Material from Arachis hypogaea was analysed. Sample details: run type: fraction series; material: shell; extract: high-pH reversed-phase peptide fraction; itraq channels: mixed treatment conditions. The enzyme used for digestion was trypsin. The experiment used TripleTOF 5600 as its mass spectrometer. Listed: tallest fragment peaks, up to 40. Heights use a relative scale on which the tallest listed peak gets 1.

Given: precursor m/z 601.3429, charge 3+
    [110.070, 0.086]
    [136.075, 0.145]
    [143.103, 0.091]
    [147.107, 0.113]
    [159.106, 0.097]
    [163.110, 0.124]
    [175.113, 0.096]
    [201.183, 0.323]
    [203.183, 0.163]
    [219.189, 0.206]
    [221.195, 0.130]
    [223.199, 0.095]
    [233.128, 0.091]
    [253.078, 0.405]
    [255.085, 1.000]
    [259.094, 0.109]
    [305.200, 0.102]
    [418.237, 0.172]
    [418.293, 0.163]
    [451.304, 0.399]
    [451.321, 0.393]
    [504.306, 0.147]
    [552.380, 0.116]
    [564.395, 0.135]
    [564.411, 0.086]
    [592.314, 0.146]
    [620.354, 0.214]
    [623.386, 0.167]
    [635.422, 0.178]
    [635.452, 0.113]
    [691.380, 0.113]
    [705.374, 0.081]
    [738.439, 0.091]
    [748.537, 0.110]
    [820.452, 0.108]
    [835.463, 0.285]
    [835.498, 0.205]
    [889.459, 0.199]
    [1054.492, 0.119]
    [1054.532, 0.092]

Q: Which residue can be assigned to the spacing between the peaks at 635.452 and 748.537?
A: Measured gap 113.085 versus residue mass 113.084: a match to leucine or isoleucine (L/I).

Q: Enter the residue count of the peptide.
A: The peptide has 11 residues.

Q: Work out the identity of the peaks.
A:
ion	m/z
y(1)	451.321
y(2)	564.395
y(3)	635.452
y(4)	748.537
b(1)	418.293
b(3)	620.354
b(4)	691.380
b(7)	1054.492
b(6)-18	889.459

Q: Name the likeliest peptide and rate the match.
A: (itraq8)-LSDAESM(ox)IALK(itraq8) 99%

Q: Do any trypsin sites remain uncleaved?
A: The peptide contains none.